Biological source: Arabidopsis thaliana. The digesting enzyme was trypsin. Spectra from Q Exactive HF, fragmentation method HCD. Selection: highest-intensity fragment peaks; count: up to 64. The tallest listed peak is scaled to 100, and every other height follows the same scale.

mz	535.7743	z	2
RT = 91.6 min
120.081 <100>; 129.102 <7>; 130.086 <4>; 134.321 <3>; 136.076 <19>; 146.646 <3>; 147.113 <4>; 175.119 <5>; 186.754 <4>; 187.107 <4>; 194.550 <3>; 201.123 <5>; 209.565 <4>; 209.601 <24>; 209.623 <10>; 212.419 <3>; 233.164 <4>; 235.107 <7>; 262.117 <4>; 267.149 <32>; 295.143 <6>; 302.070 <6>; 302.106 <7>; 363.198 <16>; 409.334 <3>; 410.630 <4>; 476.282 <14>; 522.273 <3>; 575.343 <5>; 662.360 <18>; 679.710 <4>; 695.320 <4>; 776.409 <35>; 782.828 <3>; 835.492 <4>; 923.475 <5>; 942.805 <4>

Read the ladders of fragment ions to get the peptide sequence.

In neutral form, the 2+ precursor at m/z 535.7743 has a mass of 1069.534 Da.

y ladder, read from the C-terminal end, beginning with water plus a proton (19.018):
y1 175.119: +156.101 = R
y3 363.198: +188.079 = maybe G + M, or S + T; order not shown
y4 476.282: +113.084 = L/I
y5 662.360: +186.078 = W
y6 776.409: +114.049 = N
y7 923.475: +147.066 = F
Going from the last y ion to the whole peptide (MH+): 147.07 = F

The steps fix FFNWL(188.079 Da)R, where a mass stands for residues that they leave open. Read L as L or I.

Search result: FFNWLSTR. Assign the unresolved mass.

The gap of 188.079 is ST, calculated 188.080.
Calculated mass 1069.535 Da; observed 1069.534 Da.

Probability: 99%
Assigned peaks: 120.08 F immonium; 175.12 y1; 201.12 int. LS; 262.12 int. FN; 267.15 a2; 295.14 b2; 363.20 y3; 476.28 y4; 662.36 y5; 776.41 y6; 923.48 y7